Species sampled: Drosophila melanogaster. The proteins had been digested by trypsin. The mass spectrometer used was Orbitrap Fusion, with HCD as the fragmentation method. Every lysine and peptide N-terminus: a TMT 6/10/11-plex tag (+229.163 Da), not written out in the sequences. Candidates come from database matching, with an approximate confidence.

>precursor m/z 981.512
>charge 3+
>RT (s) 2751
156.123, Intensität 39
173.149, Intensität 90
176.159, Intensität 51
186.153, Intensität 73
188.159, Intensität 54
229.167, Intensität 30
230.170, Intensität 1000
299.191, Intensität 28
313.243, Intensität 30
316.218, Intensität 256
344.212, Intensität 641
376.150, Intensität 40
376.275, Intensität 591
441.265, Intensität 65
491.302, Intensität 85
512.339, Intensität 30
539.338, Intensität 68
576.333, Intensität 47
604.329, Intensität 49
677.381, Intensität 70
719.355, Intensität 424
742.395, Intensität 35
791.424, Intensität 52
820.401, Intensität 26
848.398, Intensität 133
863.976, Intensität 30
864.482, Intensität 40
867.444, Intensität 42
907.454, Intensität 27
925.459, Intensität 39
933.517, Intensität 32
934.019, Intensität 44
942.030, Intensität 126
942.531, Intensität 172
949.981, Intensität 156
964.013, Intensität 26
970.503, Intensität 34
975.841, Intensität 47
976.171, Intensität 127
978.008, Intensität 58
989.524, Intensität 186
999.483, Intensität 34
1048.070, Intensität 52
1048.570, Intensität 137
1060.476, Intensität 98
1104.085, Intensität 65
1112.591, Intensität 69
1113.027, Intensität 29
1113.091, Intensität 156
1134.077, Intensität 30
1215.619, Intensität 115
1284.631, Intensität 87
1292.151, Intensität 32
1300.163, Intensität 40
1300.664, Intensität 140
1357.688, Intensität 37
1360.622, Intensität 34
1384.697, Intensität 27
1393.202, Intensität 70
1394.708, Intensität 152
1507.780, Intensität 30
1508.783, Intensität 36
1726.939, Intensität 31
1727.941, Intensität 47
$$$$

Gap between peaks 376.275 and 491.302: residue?
For a gap of 115.027, the match is aspartate (D), with residue mass 115.027.

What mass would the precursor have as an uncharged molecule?
The neutral mass is 2941.514 Da, from (m/z − 1.00728) × 3.

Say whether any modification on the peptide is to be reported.
Modifications to report: none.

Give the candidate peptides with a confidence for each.
NPYDEPDRPGKPEPTNWDK
Assignment confidence: very strong, 99%

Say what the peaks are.
376.275 -> y1, 491.302 -> y2, 677.381 -> y3, 791.424 -> y4, 989.524 -> y6, 1215.619 -> y8, 1726.939 -> y11, 863.976 -> y11^2+, 942.030 -> y12^2+, 1048.070 -> y14^2+, 1112.591 -> y15^2+, 1300.163 -> y18^2+, 344.212 -> b1, 441.265 -> b2, 604.329 -> b3, 719.355 -> b4, 848.398 -> b5, 1060.476 -> b7, 933.517 -> y12-NH3^2+, 1104.085 -> y15-NH3^2+, 316.218 -> a1, 576.333 -> a3, 820.401 -> a5, 975.841 -> precursor-NH3^3+, 376.150 -> int PYD, 512.339 -> int PGK, 230.170 -> cleaved tag, 864.482 -> y11^2+ M+1, 934.019 -> y12-NH3^2+ M+1, 942.531 -> y12^2+ M+1, 976.171 -> precursor-NH3^3+ M+1, 1113.091 -> y15^2+ M+1, 1727.941 -> y11 M+1

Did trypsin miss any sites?
It has none.

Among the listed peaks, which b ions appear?
b1, b2, b3, b4, b5 and b7.

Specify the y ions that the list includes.
y1, y2, y3, y4, y6, y8, y11, y12, y14, y15 and y18.